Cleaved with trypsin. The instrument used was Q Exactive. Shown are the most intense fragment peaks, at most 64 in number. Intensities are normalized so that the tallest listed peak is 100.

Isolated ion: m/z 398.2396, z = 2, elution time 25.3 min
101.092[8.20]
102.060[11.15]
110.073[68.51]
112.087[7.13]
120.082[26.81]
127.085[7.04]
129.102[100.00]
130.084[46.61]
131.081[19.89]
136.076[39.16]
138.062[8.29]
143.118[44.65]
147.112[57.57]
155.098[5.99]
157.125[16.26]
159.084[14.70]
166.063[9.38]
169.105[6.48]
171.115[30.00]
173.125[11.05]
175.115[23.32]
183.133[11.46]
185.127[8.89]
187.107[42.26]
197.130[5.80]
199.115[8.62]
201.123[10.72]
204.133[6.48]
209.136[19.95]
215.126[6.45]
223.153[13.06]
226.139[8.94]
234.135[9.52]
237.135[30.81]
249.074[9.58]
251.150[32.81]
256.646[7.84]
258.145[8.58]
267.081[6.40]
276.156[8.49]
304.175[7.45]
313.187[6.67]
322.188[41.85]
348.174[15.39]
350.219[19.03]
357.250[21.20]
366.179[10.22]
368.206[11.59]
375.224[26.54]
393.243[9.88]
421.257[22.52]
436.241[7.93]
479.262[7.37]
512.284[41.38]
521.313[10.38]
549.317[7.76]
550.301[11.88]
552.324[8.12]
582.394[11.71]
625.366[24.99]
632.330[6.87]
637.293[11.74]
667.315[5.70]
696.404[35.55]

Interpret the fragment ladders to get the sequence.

With m/z 398.2396 and charge 2+, the precursor has a neutral mass of 794.465 Da.

Stepping through the y ions from the C-terminus, beginning from water plus a proton (19.018):
y1 147.112: +128.094 = K
y2 276.156: +129.044 = E
y3 375.224: +99.068 = V
y4 512.284: +137.060 = H
y5 625.366: +113.082 = L/I
y6 696.404: +71.038 = A
Remainder from the last y ion to MH+: 99.07 = V

Reading from the N-terminal end, the b series starts at a proton (1.007):
b2 171.115: +170.108 = a mass that would fit A + V, or G + L/I
b4 421.257: +250.142 = a mass that would fit H + L/I
How far from the last b ion to MH+ minus water? 356.20 = a gap, not read here

Peptide: VAIHVEK | calculated mass: 794.465 Da. Note that the steps do not separate L from I.

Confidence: 99%
Identified fragments: imm H at 110.073, y1-H2O+ at 129.102, a2+ at 143.118, y1+ at 147.112, b2+ at 171.115, y4++ at 256.646, y2-H2O+ at 258.145, y2+ at 276.156, y5++ at 313.187, AIH internal at 322.188, IHV internal at 350.219, HVE internal at 366.179, y3+ at 375.224, b4+ at 421.257, IHVE internal at 479.262, y4+ at 512.284, y5+ at 625.366, y6+ at 696.404